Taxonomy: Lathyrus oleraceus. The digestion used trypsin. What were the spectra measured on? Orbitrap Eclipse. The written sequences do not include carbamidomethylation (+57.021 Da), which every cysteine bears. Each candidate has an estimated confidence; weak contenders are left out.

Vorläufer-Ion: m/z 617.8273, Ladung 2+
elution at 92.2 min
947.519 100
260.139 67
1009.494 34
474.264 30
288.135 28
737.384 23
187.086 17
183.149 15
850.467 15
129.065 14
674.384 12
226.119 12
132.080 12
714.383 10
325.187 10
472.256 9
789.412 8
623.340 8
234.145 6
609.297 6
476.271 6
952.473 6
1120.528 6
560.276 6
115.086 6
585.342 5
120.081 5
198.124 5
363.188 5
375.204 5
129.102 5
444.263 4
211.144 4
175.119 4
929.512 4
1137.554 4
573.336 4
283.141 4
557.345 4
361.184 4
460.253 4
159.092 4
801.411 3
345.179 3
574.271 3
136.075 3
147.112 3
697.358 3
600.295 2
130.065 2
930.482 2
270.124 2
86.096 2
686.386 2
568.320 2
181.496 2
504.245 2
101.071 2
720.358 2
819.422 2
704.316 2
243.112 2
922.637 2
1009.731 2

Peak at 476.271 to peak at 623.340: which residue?
The step is 147.069; phenylalanine (F) has residue mass 147.068 and matches it.

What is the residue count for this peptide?
The peptide has 10 residues.

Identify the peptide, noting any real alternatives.
1. TWPLNFLESK [almost certain, 99%]

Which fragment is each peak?
947.519 → y8
260.139 → a2
474.264 → y8(2+)
288.135 → b2
737.384 → y6
183.149 → internal PL-28
850.467 → y7
714.383 → internal PLNFLE
325.187 → internal PLN
472.256 → internal PLNF
623.340 → y5
234.145 → y2
476.271 → y4
585.342 → internal PLNFL
120.081 → imm F
363.188 → y3
375.204 → internal LNF
129.102 → y1-18
211.144 → internal PL
929.512 → y8-18
159.092 → imm W
345.179 → y3-18
147.112 → y1
270.124 → b2-18
86.096 → imm L/I
504.245 → internal NFLE
720.358 → y6-17